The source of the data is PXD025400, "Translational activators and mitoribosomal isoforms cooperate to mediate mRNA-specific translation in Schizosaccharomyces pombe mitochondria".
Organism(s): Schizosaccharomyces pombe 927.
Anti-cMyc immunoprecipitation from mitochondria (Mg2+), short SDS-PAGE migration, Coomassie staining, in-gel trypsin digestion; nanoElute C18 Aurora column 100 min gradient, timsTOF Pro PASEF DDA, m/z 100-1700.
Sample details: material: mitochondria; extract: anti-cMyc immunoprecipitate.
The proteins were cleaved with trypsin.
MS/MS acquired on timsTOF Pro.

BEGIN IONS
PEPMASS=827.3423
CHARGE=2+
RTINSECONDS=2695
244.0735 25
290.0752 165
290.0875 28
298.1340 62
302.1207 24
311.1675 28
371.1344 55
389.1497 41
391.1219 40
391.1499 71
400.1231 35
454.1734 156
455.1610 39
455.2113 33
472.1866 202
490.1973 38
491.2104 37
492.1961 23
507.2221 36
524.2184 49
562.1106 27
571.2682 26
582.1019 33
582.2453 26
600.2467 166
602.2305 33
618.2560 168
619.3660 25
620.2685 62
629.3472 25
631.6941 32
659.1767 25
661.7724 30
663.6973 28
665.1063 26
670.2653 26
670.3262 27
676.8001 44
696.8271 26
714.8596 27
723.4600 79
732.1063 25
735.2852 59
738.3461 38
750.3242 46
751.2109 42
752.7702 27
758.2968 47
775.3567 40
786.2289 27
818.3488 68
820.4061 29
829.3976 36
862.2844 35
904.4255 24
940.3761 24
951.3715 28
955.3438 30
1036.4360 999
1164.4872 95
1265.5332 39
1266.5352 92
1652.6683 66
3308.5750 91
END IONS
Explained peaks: y5 at 620.2685, y6 +D at 735.2852, y9 +PGF at 1036.4360, y10 +Q at 1164.4872, y11 +T at 1265.5332, b2 +EC[Carbamidomethyl] at 290.0752, b3 +V at 389.1497, b4 +T at 490.1973, b5 +Q at 618.2560, b3-H2O at 371.1344, b4-H2O at 472.1866, b5-H2O at 600.2467, p-H2O²⁺ at 818.3488
Ranking:
- EC[Carbamidomethyl]VTQPGFDSDNER, probable
Mods: carbamidomethylation on C2
Formula: C66H100N20O28S
Error: -2.2 ppm
Matched intensity: 52%
Taxon: Schizosaccharomyces pombe
Observed mass: 1652.670 Da
Order taken from the database: E1-C2, P6-F8, S10-R14